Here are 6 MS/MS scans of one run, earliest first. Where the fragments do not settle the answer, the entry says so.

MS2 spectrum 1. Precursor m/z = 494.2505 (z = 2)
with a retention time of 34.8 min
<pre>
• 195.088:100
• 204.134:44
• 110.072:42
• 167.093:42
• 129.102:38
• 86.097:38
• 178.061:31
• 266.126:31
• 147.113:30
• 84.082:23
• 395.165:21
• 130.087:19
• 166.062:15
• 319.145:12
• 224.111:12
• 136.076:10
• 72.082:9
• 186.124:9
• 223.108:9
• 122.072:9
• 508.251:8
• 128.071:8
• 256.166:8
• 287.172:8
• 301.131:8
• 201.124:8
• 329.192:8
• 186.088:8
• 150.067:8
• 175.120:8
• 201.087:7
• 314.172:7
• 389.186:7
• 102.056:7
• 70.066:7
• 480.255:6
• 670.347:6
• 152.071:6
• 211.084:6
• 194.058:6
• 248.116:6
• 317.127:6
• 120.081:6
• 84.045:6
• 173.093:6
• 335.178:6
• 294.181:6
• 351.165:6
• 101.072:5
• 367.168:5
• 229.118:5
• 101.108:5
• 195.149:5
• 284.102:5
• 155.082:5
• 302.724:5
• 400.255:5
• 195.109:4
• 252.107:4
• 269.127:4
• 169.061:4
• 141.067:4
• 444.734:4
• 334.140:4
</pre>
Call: GHAEILM[Dioxidation]GK
Estimated probability: 90%
Also possible: none
Peak assignments: 84.045 (imm(E-18)); 84.082 (imm(K-17)); 86.097 (imm(L/I)); 101.108 (imm(K)); 102.056 (imm(E)); 110.072 (imm(H)); 129.102 (y1-18); 130.087 (y1-17); 147.113 (y1); 167.093 (a2); 173.093 (int(AE-28)); 186.124 (y2-18); 195.088 (b2); 201.087 (int(AE)); 204.134 (y2); 248.116 (b3-18); 266.126 (b3); 314.172 (int(AEI)); 367.168 (y3); 395.165 (b4); 480.255 (y4); 508.251 (b5)

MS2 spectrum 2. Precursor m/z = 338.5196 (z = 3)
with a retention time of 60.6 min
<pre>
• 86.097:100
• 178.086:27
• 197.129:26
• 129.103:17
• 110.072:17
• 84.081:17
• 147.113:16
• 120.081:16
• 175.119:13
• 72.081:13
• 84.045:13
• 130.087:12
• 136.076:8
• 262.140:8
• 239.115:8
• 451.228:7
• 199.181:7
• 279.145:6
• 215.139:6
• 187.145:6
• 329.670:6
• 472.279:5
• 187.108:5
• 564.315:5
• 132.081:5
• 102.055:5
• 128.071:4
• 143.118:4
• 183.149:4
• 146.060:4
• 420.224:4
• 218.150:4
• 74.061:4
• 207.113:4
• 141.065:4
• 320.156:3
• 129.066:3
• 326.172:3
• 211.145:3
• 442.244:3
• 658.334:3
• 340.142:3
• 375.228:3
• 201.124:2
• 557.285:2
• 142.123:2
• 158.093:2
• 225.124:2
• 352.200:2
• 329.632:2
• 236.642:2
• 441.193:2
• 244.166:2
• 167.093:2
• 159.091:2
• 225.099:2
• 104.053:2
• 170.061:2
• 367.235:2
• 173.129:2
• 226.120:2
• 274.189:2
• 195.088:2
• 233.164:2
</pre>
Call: ELLTHW[Oxidation]AK
Estimated probability: 75%
Also possible: something unlisted - 25%
Peak assignments: 74.061 (y1^2); 84.045 (imm(E-18)); 84.081 (imm(K-17)); 86.097 (imm(L/I)); 102.055 (a1); 110.072 (imm(H)); 129.103 (y1-18); 130.087 (y1-17); 147.113 (y1); 159.091 (imm(W)); 201.124 (y2-17); 215.139 (a2); 218.150 (y2); 225.124 (b2-18); 239.115 (int(TH)); 279.145 (y4^2); 329.670 (y5^2); 340.142 (int(HW[Oxidation])); 352.200 (int(LTH)); 420.224 (y3); 441.193 (int(THW[Oxidation])); 557.285 (y4); 658.334 (y5)

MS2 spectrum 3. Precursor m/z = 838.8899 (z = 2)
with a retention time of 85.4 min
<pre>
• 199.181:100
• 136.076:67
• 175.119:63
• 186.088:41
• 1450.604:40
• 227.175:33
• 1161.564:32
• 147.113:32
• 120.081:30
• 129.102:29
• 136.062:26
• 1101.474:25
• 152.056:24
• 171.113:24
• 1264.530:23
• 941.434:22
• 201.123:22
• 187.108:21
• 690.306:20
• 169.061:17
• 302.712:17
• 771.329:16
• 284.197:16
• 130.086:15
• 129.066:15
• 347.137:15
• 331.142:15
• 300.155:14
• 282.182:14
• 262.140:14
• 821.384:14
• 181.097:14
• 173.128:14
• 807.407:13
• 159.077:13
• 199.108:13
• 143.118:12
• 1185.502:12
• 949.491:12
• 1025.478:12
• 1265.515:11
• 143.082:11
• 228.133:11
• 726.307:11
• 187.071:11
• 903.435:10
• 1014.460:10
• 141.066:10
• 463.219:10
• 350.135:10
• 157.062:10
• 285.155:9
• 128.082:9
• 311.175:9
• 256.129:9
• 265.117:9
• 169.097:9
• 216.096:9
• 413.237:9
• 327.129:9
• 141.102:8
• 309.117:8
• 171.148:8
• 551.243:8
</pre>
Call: IIGEYC[Carbamidomethyl]GLC[Carbamidomethyl]K[Carboxymethyl]YDK
Estimated probability: 75%
Also possible: something unlisted - 25%
Peak assignments: 129.102 (y1-18); 130.086 (y1-17); 136.076 (imm(Y)); 147.113 (y1); 199.181 (a2); 227.175 (b2); 262.140 (y2); 284.197 (b3); 300.155 (int(IGE)); 331.142 (int(C[Carbamidomethyl]GL)); 350.135 (int(GEY)); 413.237 (b4); 463.219 (int(IGEY)); 551.243 (y8^2); 771.329 (y5); 941.434 (y7); 1101.474 (y8); 1264.530 (y9); 1450.604 (y11)

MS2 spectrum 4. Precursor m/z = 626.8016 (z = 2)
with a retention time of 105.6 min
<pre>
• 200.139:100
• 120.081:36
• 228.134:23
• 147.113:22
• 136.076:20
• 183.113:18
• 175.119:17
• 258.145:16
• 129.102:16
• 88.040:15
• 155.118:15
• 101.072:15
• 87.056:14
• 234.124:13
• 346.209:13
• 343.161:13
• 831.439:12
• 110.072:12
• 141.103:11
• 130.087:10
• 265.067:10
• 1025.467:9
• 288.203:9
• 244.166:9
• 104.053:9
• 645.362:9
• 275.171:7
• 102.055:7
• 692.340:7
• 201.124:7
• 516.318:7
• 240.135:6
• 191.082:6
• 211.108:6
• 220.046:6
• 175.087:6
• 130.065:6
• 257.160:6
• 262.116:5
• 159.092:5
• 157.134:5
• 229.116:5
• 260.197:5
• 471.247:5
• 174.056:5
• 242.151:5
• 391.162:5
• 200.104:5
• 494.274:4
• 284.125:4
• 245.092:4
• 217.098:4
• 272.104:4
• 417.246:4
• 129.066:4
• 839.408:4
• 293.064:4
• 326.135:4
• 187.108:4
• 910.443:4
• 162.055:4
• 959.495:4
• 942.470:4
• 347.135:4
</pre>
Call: NIDAFGAW[Dioxidation]AQK
Estimated probability: 85%
Also possible: something unlisted - 15%
Peak assignments: 87.056 (a1); 88.040 (imm(D)); 101.072 (imm(Q)); 120.081 (imm(F)); 129.066 (int(GA)); 129.102 (y1-18); 130.087 (y1-17); 147.113 (y1); 159.092 (imm(W)); 200.104 (int(AQ)); 200.139 (a2); 201.124 (int(ID-28)); 211.108 (b2-17); 228.134 (b2); 229.116 (int(ID)); 257.160 (y2-18); 258.145 (y2-17); 275.171 (y2); 326.135 (b3-17); 343.161 (b3); 346.209 (y3); 347.135 (int(GAW[Dioxidation])); 391.162 (int(DAFG)); 692.340 (y6); 839.408 (y7); 910.443 (y8); 1025.467 (y9)

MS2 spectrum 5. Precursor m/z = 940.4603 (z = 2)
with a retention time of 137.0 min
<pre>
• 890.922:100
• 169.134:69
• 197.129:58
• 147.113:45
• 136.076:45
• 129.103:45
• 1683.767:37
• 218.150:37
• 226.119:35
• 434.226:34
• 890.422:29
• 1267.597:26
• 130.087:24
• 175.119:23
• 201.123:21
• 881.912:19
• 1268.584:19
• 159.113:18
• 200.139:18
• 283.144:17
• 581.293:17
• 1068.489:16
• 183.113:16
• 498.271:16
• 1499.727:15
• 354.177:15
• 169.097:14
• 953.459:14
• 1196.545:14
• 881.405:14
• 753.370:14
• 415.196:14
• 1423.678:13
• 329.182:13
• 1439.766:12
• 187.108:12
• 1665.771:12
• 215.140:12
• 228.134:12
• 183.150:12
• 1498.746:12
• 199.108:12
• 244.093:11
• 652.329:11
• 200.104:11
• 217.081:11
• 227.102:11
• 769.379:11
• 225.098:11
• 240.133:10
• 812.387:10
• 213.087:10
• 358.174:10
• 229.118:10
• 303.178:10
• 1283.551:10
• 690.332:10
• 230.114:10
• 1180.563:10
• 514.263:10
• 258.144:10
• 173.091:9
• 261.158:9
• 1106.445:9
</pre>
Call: VPP[Oxidation]FGVAQDAETAFSEAK
Estimated probability: 75%
Also possible: something unlisted - 25%
Peak assignments: 129.103 (y1-18); 130.087 (y1-17); 147.113 (y1); 169.134 (a2); 173.091 (int(TA)); 197.129 (b2); 200.104 (int(AQ)); 200.139 (y2-18); 201.123 (y2-17); 217.081 (int(SE)); 218.150 (y2); 228.134 (int(GVA)); 244.093 (int(QD)); 329.182 (y3-18); 358.174 (int(PP[Oxidation]F)); 415.196 (int(PP[Oxidation]FG)); 434.226 (y4); 514.263 (b5); 581.293 (y5); 652.329 (y6); 753.370 (y7); 881.912 (y17-18^2); 890.922 (y17^2); 953.459 (y9); 1068.489 (y10); 1196.545 (y11); 1267.597 (y12); 1423.678 (y14); 1665.771 (y16-18); 1683.767 (y16)

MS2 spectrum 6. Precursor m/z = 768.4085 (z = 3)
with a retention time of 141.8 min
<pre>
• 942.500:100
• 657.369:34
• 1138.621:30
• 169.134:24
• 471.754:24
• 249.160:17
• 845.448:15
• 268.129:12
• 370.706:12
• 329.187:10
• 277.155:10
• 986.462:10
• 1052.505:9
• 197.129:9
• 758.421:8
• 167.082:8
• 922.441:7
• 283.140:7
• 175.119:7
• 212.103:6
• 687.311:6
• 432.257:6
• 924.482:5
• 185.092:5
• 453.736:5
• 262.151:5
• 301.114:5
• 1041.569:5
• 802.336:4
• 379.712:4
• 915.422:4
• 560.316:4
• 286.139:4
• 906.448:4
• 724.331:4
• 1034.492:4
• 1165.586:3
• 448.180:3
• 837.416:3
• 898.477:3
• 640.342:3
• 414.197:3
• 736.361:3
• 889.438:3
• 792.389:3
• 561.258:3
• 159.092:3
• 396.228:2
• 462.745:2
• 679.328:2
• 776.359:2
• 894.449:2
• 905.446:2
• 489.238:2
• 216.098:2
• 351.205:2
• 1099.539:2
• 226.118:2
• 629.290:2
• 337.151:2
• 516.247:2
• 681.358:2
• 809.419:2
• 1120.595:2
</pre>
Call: YLFN[Deamidated]GQLSAGLPVPSTPQGISR
Estimated probability: 90%
Also possible: none
Peak assignments: 167.082 (int(PS-18)); 169.134 (int(PV-28)); 175.119 (y1); 185.092 (int(PS)); 197.129 (int(PV)); 216.098 (int(SAG)); 226.118 (int(PQ)); 249.160 (a2); 262.151 (y2); 268.129 (int(PST-18)); 277.155 (b2); 283.140 (int(PQG)); 286.139 (int(PST)); 301.114 (int(N[Deamidated]GQ)); 329.187 (y6^2); 370.706 (y7-18^2); 379.712 (y7^2); 396.228 (a3); 414.197 (int(N[Deamidated]GQL)); 432.257 (y4); 448.180 (int(FN[Deamidated]GQ)); 462.745 (y9-18^2); 471.754 (y9^2); 560.316 (y5); 640.342 (y6-17); 657.369 (y6); 724.331 (b6); 758.421 (y7); 809.419 (a7); 837.416 (b7); 845.448 (y8); 924.482 (y9-18); 942.500 (y9); 1034.492 (b10-18); 1041.569 (y10); 1052.505 (b10); 1138.621 (y11); 1165.586 (b11)

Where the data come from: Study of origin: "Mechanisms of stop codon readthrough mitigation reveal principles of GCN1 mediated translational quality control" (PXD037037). Species listed for the study: Caenorhabditis elegans and Homo sapiens. Proteins were subjected to digestion with trypsin. Mass spectrometer Q Exactive HF, fragmentation HCD.